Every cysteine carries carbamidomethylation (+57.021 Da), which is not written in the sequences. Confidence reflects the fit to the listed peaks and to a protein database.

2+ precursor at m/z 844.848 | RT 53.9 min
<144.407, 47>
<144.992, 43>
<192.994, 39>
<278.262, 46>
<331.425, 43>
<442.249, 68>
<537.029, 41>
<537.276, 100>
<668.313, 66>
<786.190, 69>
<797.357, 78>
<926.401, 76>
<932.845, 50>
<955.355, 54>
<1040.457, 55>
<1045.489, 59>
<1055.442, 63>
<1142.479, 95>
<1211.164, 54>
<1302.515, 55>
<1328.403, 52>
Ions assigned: 537.276 is y4 | 668.313 is y5 | 797.357 is y6 | 926.401 is y7 | 1055.442 is y8 | 1142.479 is y9 | 1302.515 is y10
Hits:
1. LSGECSEEEMQFSR | 99%
PTMs: only the fixed ones
Chemical formula: C67H105N19O28S2
Theoretical neutral mass: 1687.6818 Da
Matched intensity: 43%
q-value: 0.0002

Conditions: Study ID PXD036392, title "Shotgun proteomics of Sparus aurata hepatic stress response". This one is from Sparus aurata. Conditions of this sample: material: liver; trial: net handling; time: 45 days. The peptides come from proteins digested with trypsin. The experiment used Q Exactive as its mass spectrometer.